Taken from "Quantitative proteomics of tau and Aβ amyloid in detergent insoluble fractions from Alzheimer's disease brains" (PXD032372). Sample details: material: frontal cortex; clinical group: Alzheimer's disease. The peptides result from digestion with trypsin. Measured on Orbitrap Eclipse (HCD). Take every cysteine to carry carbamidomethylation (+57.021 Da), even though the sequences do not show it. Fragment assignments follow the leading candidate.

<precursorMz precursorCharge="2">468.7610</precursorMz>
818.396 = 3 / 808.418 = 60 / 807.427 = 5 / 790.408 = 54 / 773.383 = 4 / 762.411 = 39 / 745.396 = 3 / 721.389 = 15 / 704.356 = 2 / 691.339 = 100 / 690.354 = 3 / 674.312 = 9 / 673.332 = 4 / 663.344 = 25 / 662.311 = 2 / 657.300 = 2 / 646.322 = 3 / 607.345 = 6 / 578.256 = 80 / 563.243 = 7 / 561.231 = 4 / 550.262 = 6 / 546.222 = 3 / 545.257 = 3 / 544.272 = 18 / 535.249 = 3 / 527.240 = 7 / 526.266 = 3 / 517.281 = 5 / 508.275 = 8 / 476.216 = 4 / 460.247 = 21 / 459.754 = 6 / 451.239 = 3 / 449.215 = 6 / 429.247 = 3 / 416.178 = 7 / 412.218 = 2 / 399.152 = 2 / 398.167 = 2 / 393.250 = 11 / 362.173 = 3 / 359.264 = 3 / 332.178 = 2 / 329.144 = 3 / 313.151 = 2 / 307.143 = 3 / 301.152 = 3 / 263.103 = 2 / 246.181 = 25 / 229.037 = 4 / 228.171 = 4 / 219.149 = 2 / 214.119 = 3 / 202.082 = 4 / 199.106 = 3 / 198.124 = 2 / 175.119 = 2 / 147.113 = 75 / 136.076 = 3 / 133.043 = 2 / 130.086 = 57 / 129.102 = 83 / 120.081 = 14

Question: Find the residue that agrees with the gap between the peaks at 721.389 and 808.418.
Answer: The interval measures 87.029 and matches serine (S), residue mass 87.032.

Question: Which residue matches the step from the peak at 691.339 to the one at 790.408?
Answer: The residue mass of valine (V) is 99.068, which matches the gap of 99.069.

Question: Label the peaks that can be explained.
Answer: 147.113 y(1) +K, 246.181 y(2) +V, 393.250 y(3) +F, 508.275 y(4) +D, 607.345 y(5) +V, 721.389 y(6) +N, 808.418 y(7) +S, 429.247 b(4), 544.272 b(5) +D, 691.339 b(6) +F, 790.408 b(7) +V, 129.102 y(1)-18, 130.086 y(1)-17, 228.171 y(2)-18, 704.356 y(6)-17, 198.124 b(2)-18, 199.106 b(2)-17, 313.151 b(3)-17, 412.218 b(4)-17, 526.266 b(5)-18, 527.240 b(5)-17, 673.332 b(6)-18, 674.312 b(6)-17, 773.383 b(7)-17, 663.344 a(6), 762.411 a(7), 459.754 prec-18^2, 460.247 prec-17^2, 202.082 SN internal, 214.119 NV internal, 263.103 DF internal, 301.152 SNV internal, 329.144 NVD internal, 362.173 VDF internal, 416.178 SNVD internal, 476.216 NVDF internal, 120.081 imm(F)

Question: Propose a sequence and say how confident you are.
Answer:
  KSNVDFVK (near certain, 99%)

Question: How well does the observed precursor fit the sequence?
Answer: The error is -0.2 ppm, given a calculated m/z of 468.7611.

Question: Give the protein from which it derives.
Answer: Heat shock 70 kDa protein 12A (HSPA12A, O43301), residues 427 to 434.

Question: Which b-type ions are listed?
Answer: b4, b5, b6 and b7.